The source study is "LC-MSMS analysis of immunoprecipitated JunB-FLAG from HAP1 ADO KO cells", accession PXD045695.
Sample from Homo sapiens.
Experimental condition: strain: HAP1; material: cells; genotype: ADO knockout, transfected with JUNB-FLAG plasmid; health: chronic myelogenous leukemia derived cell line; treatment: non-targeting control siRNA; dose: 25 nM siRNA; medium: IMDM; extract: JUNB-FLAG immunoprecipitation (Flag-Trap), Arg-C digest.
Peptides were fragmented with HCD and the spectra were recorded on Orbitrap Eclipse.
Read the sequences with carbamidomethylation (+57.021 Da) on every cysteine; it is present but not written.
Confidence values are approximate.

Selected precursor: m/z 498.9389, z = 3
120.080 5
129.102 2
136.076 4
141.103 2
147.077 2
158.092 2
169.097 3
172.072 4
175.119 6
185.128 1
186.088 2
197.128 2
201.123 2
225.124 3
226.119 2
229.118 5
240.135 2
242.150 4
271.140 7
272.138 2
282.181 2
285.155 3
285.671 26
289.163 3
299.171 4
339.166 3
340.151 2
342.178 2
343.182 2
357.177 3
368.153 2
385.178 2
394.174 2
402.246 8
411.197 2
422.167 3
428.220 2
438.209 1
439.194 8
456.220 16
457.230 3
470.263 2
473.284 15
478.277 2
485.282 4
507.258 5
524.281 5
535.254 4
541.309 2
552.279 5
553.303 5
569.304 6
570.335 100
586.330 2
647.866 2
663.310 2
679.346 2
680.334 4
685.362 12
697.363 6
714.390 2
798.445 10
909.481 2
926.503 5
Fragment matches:
175.119,y1 +R
289.163,y2 +N
402.246,y3 +L
473.284,y4 +A
570.335,y5 +P
285.671,y5^2+
685.362,y6 +D
343.182,y6^2+
798.445,y7 +L
926.503,y8 +Q
172.072,b2 +NG
271.140,b3 +V
385.178,b4 +N
456.220,b5 +A
569.304,b6 +L
697.363,b7 +Q
158.092,y1-NH3
272.138,y2-NH3
553.303,y5-NH3
909.481,y8-NH3
368.153,b4-NH3
438.209,b5-H2O
439.194,b5-NH3
552.279,b6-NH3
679.346,b7-H2O
680.334,b7-NH3
541.309,a6
141.103,internal PA-CO
169.097,internal PA
185.128,internal AL
186.088,internal NA
201.123,internal LD-CO
229.118,internal LD
242.150,internal LQ
282.181,internal PAL
285.155,internal VNA
299.171,internal NAL
342.178,internal GVNA
357.177,internal QLD
470.263,internal LQLD
Peptide: NGVNALQLDPALNR
Est. probability: 99%
Modified residues: none; Precursor mass error: -0.1 ppm; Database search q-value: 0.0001; From protein: WD repeat-containing protein 48 (WDR48, Q8TAF3); Location: 31-44; Measured neutral mass: 1493.795 Da; Residues the ladder does not order: N1-G2